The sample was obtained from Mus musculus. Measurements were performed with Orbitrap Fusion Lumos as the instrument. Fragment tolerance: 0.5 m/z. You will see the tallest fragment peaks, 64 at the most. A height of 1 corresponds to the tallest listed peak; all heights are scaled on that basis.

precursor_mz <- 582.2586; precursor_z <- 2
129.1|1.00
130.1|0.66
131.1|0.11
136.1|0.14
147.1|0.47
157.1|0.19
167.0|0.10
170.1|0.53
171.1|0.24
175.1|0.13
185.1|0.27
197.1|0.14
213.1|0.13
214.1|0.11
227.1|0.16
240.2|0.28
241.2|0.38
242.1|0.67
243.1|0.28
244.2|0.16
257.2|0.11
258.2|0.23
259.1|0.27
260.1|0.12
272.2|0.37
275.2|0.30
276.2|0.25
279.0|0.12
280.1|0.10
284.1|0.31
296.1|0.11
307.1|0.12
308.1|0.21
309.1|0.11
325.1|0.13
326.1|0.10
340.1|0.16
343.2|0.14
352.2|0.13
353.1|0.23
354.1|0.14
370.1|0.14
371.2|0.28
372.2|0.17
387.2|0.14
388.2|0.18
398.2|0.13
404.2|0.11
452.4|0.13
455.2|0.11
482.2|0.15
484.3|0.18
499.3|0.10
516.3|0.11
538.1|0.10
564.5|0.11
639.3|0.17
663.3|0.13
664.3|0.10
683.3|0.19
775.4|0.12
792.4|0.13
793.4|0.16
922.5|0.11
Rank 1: NPNGT[Phospho]DPIQK (likely, 80%); or KIES[Phospho]IANT[Phospho]K (long shot, 15%)
Identified fragments under the best match:
  129.1 y1-H2O
  147.1 y1
  257.2 y2-H2O
  258.2 y2-NH3
  275.2 y2
  308.1 b3-H2O
  370.1 y3-H2O
  388.2 y3
  683.3 y6-H3PO4